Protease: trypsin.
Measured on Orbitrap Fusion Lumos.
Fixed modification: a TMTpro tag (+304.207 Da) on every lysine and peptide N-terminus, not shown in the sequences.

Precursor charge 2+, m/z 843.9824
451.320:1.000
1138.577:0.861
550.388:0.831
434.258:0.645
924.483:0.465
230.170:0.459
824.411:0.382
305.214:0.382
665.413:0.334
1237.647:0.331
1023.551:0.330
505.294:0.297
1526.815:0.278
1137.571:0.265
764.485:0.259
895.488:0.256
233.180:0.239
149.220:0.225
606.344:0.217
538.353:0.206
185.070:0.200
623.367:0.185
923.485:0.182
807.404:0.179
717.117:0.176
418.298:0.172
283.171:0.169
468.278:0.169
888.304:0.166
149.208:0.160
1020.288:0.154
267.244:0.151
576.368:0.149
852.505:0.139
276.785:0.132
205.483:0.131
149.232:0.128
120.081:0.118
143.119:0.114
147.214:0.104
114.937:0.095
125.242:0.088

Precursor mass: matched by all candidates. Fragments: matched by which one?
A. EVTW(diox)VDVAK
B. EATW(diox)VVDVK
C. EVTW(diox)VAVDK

Answer: B

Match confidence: 0.90
Fragment ions: 305.21 tag ion; 434.26 b1; 451.32 y1; 505.29 b2; 550.39 y2; 606.34 b3; 665.41 y3; 764.49 y4; 824.41 b4; 895.49 a5; 923.49 b5; 1137.57 b7